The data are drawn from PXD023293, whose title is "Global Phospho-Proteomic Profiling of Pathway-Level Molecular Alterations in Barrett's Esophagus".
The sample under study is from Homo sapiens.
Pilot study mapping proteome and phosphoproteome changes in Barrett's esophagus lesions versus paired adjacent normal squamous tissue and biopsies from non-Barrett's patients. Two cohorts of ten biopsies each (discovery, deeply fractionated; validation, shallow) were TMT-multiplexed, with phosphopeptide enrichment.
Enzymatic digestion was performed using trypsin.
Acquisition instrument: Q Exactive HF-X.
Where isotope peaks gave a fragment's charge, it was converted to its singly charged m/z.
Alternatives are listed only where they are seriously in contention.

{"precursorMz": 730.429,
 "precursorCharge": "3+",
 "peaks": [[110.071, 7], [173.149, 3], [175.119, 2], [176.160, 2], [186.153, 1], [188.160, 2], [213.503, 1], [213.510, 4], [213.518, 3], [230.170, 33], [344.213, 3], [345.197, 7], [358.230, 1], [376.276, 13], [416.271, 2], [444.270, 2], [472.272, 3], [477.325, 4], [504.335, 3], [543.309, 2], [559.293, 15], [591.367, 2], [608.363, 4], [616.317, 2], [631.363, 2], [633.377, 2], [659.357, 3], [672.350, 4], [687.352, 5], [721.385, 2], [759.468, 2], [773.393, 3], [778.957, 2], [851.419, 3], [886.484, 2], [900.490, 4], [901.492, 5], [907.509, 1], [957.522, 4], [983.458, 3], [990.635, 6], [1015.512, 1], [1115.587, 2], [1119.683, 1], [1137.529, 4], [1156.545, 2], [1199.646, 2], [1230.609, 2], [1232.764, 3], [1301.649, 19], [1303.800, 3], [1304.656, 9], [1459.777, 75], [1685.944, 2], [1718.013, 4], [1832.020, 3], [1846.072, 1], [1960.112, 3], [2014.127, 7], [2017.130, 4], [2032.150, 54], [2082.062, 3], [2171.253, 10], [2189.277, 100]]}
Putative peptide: [TMT6plex]-NQAETIALEK[TMT6plex]EQK[TMT6plex] - fairly high
Molecular formula: C87[13C]12H168N21[15N]3O30
Theoretical neutral mass: 2188.2672 Da
Bond coverage: 12 of 12
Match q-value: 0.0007
Taxon: Homo sapiens
Observed mass: 2188.265 Da
Order not shown by the fragments: none
Labelled peaks: 376.276 = y1+; 504.335 = y2+; 633.377 = y3+; 990.635 = y4+; 1119.683 = y5+; 1232.764 = y6+; 1303.800 = y7+; 759.468 = y9++; 1718.013 = y11+; 1846.072 = y12+; 344.213 = b1+; 472.272 = b2+; 543.309 = b3+; 672.350 = b4+; 773.393 = b5+; 886.484 = b6+; 957.522 = b7+; 1199.646 = b9+; 778.957 = b10++; 1685.944 = b11+; 907.509 = b12++; 2189.277 = parent+; 230.170 = whole tag